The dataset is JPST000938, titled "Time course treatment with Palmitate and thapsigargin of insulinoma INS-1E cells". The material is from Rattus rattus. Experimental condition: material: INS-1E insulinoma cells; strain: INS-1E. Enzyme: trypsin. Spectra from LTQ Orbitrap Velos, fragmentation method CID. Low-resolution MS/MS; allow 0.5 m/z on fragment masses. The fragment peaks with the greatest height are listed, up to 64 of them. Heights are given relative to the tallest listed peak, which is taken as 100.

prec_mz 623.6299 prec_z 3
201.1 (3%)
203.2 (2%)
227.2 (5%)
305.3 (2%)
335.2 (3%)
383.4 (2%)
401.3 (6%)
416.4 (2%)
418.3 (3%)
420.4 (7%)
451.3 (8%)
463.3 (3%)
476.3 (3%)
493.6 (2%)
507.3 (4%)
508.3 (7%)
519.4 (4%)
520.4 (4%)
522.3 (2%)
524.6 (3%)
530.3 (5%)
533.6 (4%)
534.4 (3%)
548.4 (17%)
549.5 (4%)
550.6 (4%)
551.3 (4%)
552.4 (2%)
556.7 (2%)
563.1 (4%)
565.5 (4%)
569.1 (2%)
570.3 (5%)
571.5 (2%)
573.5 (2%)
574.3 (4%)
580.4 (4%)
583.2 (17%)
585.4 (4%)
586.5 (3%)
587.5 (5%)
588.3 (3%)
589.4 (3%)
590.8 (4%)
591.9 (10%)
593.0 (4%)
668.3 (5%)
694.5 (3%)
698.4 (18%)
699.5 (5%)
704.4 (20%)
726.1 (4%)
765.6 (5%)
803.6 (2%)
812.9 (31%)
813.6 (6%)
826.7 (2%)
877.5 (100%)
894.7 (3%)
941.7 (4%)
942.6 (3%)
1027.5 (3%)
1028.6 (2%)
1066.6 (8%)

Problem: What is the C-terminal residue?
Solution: The residue is proline (P).

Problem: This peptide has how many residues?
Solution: 16 residues in total.

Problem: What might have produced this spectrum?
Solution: {"[iTRAQ8plex]-SASSGAEGDVSSEREP": "99%"}

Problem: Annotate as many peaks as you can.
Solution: 227.2 y(2)-H2O+, 401.3 y(3)+, 463.3 b(2)+, 530.3 y(4)+, 583.2 b(10)++, 694.5 b(5)+, 704.4 y(6)+, 812.9 b(14)++, 877.5 b(15)++, 1066.6 b(9)+

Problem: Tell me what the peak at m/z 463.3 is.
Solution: The annotation at m/z 463.3 is b(2)+, which stands for the first 2 residues (SA), charge 1+.

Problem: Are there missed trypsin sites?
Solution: Missed after R14; count 1.